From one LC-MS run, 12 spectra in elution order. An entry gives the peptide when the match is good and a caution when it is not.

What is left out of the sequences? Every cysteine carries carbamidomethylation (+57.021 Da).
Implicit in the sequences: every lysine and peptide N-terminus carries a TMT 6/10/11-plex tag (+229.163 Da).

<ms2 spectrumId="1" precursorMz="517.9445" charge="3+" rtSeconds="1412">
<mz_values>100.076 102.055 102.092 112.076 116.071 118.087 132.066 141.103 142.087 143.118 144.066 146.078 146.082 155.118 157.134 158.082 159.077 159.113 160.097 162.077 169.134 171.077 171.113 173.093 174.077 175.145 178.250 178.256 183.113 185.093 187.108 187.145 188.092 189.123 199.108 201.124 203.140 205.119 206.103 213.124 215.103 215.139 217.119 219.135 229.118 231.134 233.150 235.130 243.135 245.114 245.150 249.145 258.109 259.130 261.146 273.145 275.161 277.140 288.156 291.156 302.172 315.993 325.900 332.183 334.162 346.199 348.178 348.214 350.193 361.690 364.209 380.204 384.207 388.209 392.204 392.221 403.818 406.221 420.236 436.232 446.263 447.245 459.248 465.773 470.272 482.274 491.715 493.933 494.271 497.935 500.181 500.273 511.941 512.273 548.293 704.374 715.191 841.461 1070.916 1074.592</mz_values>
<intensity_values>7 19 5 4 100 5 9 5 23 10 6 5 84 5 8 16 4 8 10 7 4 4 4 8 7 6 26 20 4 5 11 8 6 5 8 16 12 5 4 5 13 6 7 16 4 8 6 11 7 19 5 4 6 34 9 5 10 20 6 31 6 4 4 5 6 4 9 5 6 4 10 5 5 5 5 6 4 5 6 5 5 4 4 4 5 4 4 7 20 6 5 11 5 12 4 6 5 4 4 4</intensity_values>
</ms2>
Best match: not identified

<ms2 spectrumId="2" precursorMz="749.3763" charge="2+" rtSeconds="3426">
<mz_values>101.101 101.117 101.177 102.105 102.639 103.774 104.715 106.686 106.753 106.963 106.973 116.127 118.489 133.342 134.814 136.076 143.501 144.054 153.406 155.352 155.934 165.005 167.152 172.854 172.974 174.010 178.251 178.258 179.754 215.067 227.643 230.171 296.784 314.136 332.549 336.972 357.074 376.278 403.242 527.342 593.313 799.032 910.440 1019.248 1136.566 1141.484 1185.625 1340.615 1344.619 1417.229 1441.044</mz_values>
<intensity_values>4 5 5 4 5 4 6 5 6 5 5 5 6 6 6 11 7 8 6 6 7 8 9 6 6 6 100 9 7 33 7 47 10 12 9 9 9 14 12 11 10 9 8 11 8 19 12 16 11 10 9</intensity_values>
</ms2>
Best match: unidentified

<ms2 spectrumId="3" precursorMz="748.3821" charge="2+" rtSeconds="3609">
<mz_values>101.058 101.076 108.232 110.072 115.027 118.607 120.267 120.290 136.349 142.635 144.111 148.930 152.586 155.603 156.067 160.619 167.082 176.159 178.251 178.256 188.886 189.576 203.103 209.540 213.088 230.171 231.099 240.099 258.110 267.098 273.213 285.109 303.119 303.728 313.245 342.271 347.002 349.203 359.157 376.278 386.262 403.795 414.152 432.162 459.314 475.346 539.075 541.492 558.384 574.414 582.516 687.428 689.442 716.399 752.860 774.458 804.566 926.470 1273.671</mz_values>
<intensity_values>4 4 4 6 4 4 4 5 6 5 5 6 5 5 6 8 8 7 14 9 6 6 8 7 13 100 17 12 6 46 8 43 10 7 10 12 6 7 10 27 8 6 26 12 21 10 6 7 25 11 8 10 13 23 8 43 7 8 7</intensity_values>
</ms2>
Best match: not identified

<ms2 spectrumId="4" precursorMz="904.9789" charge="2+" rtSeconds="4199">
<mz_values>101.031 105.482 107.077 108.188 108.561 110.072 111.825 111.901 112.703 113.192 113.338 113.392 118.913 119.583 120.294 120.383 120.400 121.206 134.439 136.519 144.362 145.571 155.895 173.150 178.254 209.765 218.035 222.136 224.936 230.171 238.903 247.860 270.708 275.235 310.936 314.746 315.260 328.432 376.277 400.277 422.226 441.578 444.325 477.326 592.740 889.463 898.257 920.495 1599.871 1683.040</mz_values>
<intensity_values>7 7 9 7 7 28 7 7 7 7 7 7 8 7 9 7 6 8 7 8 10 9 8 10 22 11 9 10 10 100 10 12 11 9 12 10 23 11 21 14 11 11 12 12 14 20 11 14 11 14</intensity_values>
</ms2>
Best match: LGPNYDENEATK (prob. 75%)
Annotated peaks: 230.17: tag ion, 315.26: a1, 376.28: y1, 400.28: b2, 477.33: y2, 889.46: b6, 920.50: y6

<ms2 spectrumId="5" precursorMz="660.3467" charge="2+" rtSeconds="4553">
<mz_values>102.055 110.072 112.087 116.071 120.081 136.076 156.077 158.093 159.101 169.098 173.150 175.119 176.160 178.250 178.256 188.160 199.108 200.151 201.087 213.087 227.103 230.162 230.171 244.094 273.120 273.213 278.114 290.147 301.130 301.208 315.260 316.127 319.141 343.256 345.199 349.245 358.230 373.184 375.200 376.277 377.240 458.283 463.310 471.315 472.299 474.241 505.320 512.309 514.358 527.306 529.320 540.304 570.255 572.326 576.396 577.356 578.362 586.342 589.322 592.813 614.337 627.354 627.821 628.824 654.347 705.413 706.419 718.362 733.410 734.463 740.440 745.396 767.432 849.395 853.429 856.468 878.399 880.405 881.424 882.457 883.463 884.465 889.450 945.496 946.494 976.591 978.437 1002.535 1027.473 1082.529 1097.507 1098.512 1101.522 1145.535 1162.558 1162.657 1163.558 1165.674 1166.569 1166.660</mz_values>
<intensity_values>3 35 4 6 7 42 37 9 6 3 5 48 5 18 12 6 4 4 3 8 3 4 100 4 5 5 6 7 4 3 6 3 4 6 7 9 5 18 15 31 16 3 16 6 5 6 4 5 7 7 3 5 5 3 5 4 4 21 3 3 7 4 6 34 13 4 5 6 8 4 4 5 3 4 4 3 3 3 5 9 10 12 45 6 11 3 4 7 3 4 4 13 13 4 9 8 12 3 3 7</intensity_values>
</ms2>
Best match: LEGGFPDAER (prob. 85%)
Cleavages seen: 7 of 9; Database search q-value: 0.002; Stretches of unproven order: P6-D7, A8-E9
Annotated peaks: 102.06: imm E, 112.09: imm R-NH3, 120.08: imm F, 158.09: y1-NH3, 175.12: y1, 230.17: tag ion, 315.26: a1, 343.26: b1, 375.20: y3, 472.30: b2, 529.32: b3, 570.26: y5-NH3, 586.34: b4, 705.41: a5, 733.41: b5, 945.50: b7

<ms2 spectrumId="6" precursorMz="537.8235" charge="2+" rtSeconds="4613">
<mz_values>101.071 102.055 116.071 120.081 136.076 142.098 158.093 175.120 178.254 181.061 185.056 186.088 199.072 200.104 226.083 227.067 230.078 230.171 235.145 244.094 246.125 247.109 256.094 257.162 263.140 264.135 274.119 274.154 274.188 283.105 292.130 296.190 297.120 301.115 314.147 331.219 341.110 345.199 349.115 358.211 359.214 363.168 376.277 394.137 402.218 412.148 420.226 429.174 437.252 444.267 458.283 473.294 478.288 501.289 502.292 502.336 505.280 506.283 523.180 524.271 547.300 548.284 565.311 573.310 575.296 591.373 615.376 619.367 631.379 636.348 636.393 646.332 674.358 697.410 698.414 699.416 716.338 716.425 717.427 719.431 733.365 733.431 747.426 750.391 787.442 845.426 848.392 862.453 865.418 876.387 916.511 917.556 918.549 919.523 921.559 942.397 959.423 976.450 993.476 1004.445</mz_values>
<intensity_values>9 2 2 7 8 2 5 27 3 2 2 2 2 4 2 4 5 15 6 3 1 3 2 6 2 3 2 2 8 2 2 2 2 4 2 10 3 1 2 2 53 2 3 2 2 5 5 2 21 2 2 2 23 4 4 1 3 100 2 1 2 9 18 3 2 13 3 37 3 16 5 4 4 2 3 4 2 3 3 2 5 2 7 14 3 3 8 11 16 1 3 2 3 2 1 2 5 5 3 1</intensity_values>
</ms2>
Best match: VDETLLR (prob. 55%)
Annotated peaks: 102.06: imm E, 158.09: y1-NH3, 175.12: y1, 230.17: tag ion, 444.27: b2, 502.34: y4, 573.31: b3, 631.38: y5, 674.36: b4, 787.44: b5

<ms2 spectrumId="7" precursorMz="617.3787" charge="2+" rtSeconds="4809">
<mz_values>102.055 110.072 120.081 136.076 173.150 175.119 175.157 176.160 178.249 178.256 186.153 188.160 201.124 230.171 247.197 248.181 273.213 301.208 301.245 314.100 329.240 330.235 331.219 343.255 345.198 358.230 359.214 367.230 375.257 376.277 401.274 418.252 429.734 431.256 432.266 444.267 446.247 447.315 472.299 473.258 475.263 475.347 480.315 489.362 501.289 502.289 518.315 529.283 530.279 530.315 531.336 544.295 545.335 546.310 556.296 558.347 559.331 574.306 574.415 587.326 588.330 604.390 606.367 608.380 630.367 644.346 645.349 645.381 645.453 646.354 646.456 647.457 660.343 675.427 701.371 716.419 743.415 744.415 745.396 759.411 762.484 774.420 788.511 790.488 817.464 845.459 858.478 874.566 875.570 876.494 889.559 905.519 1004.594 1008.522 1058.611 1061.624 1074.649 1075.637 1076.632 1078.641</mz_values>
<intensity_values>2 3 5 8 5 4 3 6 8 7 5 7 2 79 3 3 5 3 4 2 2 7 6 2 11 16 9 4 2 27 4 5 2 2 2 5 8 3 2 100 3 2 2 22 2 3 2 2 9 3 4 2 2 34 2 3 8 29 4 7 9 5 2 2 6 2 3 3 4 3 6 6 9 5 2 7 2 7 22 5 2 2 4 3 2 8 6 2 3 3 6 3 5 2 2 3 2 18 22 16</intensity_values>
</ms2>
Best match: SELADLK (prob. 50%)
Annotated peaks: 102.06: imm E, 230.17: tag ion, 376.28: y1, 418.25: a2, 446.25: b2, 489.36: y2, 531.34: a3, 559.33: b3, 604.39: y3, 608.38: parent-H2O++, 630.37: b4, 675.43: y4, 745.40: b5, 788.51: y5, 858.48: b6

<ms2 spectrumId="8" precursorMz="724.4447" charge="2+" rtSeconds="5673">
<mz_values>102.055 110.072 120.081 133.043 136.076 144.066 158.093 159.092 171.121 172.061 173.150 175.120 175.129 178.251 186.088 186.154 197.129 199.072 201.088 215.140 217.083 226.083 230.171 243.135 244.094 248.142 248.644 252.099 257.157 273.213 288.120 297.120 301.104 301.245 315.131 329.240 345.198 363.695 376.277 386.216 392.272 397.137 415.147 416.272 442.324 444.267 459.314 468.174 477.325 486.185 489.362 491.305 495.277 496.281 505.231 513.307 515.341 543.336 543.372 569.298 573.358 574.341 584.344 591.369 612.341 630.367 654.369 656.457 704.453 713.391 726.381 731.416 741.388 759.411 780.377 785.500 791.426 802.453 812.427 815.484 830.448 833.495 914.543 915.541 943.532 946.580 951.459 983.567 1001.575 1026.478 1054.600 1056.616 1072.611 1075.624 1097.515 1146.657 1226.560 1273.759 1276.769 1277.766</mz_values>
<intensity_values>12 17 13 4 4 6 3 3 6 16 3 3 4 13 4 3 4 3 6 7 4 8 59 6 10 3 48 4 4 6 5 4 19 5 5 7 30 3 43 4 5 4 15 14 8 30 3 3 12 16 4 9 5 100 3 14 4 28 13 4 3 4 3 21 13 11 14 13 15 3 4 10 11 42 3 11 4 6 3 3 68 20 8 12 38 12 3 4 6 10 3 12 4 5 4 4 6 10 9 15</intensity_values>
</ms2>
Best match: no peptide assigned

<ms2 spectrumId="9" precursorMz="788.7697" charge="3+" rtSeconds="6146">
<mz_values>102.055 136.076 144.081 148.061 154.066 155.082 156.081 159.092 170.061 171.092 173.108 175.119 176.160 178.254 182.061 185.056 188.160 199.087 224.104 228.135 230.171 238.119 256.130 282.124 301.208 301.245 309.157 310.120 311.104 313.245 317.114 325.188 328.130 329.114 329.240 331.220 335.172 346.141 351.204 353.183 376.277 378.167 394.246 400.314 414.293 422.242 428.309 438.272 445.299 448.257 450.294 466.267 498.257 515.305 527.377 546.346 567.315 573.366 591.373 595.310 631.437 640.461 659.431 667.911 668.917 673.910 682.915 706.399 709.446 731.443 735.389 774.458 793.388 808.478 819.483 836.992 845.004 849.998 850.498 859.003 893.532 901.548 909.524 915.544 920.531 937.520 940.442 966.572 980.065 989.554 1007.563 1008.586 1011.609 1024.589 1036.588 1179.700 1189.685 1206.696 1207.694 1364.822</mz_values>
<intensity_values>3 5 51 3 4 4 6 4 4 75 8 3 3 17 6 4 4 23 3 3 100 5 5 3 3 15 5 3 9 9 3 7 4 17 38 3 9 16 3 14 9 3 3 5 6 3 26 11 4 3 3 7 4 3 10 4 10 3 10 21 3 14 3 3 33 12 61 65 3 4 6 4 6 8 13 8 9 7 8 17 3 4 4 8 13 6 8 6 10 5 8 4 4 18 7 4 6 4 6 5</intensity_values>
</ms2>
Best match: unassigned

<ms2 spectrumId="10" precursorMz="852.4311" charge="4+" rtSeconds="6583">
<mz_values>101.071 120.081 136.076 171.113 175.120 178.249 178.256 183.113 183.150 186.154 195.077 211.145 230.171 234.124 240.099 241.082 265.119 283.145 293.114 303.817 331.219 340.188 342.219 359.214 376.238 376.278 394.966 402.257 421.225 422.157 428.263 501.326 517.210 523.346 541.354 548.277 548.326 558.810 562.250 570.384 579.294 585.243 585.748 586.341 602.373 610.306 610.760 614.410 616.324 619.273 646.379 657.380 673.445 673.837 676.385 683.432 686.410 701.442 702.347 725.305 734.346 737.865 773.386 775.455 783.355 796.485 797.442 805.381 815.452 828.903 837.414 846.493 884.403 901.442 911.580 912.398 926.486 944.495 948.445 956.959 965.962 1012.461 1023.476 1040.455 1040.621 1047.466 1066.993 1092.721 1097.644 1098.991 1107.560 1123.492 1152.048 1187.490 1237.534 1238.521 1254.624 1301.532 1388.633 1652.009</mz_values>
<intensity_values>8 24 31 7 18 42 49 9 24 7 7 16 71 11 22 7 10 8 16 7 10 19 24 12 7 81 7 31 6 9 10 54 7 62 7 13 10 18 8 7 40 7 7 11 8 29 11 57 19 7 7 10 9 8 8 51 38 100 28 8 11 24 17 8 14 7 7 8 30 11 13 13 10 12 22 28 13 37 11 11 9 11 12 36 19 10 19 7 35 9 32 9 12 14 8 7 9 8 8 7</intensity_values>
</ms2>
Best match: unassigned

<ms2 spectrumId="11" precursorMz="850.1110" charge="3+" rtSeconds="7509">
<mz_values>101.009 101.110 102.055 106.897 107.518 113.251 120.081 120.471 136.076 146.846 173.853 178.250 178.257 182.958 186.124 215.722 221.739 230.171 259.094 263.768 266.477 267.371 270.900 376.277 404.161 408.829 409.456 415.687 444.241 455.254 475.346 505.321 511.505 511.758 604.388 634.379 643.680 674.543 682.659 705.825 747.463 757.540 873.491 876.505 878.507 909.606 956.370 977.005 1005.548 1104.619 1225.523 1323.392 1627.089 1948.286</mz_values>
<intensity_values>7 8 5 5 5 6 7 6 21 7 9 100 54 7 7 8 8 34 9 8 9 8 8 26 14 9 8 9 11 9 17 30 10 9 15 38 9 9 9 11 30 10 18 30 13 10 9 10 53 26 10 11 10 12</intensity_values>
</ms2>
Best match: VFSAIEEVIAYCGEM(ox)VEK (prob. 90%)
Cleavages seen: 8 of 17; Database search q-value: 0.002; Stretches of unproven order: V1-A4, I9-M15
Annotated peaks: 102.06: imm E, 120.08: imm F, 136.08: imm Y, 230.17: tag ion, 376.28: y1, 505.32: y2, 604.39: y3, 634.38: b4, 747.46: b5, 873.49: y6-CH4SO, 876.51: b6, 1005.55: b7, 1104.62: b8

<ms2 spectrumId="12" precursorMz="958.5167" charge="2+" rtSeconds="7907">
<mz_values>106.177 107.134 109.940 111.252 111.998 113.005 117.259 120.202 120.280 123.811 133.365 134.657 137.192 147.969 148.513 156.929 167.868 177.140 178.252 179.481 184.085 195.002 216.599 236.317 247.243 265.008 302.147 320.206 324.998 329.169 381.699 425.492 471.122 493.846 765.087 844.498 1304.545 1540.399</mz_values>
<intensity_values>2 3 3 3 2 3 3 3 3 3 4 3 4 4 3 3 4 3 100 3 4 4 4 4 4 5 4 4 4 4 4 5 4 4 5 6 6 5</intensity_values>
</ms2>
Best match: no reliable match

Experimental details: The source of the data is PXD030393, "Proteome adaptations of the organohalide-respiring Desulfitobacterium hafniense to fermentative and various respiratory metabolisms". The sample comes from Desulfitobacterium hafniense DCB-2. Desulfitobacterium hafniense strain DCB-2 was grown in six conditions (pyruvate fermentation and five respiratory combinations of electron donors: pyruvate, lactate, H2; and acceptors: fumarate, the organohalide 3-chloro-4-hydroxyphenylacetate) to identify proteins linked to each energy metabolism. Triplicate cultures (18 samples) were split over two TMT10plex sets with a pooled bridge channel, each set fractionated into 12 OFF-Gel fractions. Recorded for this sample: strain: DCB-2; material: cells; extract: OFF-Gel peptide fraction; fraction: 01. The peptides come from proteins digested with trypsin. The measurements used Orbitrap Fusion Lumos as the mass spectrometer and HCD for fragmentation.